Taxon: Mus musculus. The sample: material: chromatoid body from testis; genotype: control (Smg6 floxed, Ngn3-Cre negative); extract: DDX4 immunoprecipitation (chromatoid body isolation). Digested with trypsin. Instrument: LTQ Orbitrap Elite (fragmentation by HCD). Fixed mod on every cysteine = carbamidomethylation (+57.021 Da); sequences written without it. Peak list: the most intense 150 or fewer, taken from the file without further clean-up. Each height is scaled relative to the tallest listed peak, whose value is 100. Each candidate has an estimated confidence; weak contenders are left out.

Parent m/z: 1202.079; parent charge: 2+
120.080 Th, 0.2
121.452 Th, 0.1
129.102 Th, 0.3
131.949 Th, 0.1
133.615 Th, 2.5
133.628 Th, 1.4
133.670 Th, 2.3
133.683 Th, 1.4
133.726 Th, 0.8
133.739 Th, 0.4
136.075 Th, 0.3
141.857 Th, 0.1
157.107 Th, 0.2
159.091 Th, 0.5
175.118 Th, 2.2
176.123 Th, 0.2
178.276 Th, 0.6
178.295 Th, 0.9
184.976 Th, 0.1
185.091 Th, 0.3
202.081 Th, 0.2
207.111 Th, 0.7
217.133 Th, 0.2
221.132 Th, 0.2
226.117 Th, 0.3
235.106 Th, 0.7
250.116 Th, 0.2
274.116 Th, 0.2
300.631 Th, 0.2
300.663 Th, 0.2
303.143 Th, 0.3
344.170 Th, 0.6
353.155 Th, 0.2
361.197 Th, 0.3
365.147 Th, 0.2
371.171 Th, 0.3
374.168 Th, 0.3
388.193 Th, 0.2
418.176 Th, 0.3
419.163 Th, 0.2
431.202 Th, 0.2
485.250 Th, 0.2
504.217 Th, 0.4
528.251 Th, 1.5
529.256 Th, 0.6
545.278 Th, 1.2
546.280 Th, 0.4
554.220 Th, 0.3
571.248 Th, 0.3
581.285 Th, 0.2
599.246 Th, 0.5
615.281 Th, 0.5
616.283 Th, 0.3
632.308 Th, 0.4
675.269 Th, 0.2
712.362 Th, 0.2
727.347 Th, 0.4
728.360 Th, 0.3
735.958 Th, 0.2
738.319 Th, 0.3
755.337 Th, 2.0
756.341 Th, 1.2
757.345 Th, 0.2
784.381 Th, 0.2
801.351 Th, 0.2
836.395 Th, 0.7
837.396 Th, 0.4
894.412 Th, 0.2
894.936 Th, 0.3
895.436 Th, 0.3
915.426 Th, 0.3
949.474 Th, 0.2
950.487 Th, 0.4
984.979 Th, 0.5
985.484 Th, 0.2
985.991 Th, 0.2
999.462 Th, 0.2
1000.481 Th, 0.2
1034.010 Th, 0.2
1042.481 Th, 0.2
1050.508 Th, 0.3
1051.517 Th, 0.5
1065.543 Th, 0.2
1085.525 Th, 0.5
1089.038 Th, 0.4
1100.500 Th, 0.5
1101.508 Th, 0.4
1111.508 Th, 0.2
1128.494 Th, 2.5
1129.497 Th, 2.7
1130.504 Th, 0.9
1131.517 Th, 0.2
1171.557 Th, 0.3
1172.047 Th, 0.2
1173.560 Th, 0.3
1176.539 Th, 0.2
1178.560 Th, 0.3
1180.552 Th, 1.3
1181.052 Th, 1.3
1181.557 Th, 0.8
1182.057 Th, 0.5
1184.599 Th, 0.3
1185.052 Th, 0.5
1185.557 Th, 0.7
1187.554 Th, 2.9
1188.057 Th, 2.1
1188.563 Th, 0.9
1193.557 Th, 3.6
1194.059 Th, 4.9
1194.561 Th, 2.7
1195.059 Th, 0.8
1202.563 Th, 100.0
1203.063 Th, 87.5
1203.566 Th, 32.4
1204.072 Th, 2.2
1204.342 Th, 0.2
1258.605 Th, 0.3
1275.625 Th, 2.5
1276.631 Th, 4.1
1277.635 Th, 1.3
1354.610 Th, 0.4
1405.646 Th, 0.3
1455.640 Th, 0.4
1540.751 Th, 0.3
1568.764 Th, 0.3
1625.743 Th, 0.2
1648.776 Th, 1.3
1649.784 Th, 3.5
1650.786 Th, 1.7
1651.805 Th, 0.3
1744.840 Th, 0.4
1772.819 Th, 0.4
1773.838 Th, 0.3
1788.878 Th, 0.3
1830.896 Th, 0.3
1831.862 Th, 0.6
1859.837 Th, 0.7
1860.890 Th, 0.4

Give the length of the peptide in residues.
20 residues long.

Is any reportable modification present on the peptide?
No, none to report.

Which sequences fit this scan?
SFSNYRPFEPQTLGFSPSWR
Estimated confidence: 99%
Also possible: nothing close

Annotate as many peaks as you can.
120.080  imm(F)
136.075  imm(Y)
157.107  y1-H2O
159.091  imm(W)
175.118  y1
176.123  y1 13C
207.111  a2
235.106  b2
344.170  y2-NH3
353.155  int(PSW-H2O)
361.197  y2
371.171  int(PSW)
374.168  int(PFE)
418.176  b4-H2O
419.163  b4-NH3
431.202  y3-NH3
528.251  y4-NH3
529.256  y4-NH3 13C
545.278  y4
546.280  y4 13C
571.248  a5
581.285  y10-NH3++
599.246  b5
615.281  y5-NH3
616.283  y5-NH3 13C
632.308  y5
727.347  a6
738.319  b6-NH3
755.337  b6
756.341  b6 13C
757.345  b6 13C2
784.381  b13++
836.395  y7
837.396  y7 13C
949.474  y8
999.462  b8
1050.508  y9
1100.500  a9
1101.508  a9 13C
1128.494  b9
1129.497  b9 13C
1130.504  b9 13C2
1193.557  precursor-NH3++
1194.059  precursor-NH3++ 13C
1194.561  precursor-NH3++ 13C2
1195.059  precursor-NH3++ 13C3
1258.605  y11-NH3
1275.625  y11
1648.776  y14

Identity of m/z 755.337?
At m/z 755.337: b6, corresponding to the first 6 residues (SFSNYR), charge 1+.